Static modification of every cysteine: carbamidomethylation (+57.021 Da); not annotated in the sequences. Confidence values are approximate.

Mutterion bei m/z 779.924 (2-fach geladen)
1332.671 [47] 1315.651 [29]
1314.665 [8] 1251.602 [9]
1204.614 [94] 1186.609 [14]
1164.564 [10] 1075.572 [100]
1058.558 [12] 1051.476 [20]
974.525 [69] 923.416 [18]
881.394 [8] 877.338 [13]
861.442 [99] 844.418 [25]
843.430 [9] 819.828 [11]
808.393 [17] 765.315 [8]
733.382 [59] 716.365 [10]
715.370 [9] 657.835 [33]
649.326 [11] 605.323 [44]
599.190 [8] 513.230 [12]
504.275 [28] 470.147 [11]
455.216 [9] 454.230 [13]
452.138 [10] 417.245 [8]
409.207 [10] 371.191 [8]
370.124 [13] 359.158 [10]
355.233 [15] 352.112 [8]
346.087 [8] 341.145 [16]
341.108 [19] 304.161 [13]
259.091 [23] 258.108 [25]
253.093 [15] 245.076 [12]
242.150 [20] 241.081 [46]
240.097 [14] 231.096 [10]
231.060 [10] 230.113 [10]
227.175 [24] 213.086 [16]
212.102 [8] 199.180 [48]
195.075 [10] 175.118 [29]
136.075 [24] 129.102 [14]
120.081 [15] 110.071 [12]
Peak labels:
y(1)	175.118
a(2)	199.180
QT-18 internal	212.102
ET-18 internal	213.086
b(2)	227.175
QT internal	230.113
ET internal	231.096
QE-18 internal	240.097
LQ internal	242.150
QE internal	258.108
y(2)	304.161
QET-18 internal	341.145
b(3)	355.233
QET internal	359.158
LQE internal	371.191
y(3)	417.245
y(4)	504.275
y(5)	605.323
y(11)-18^2	657.835
y(6)-18	715.370
y(6)	733.382
y(7)-18	843.430
y(7)-17	844.418
y(7)	861.442
y(8)	974.525
y(9)	1075.572
y(10)-18	1186.609
y(10)	1204.614
y(11)-18	1314.665
y(11)-17	1315.651
y(11)	1332.671
Interpretation: LLQETLQQTSLER
Confidence: high
Modifications: none
Elemental formula: C66H115N19O24
Matched intensity: 68%
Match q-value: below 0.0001
Protein: Mitochondrial proton/calcium exchanger protein (MEDL_37658, A0A8S3T1Q3)
Observed mass: 1557.833 Da
Order taken from the database: none

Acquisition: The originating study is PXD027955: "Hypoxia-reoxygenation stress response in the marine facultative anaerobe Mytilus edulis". Sample organism: Mytilus edulis. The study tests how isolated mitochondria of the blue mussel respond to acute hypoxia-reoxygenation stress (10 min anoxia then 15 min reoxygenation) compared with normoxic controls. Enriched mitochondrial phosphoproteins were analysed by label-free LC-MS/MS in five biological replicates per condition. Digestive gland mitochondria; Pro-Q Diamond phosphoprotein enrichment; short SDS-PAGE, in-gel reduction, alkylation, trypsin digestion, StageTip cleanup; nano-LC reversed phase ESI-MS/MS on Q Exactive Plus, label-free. The digesting enzyme was trypsin.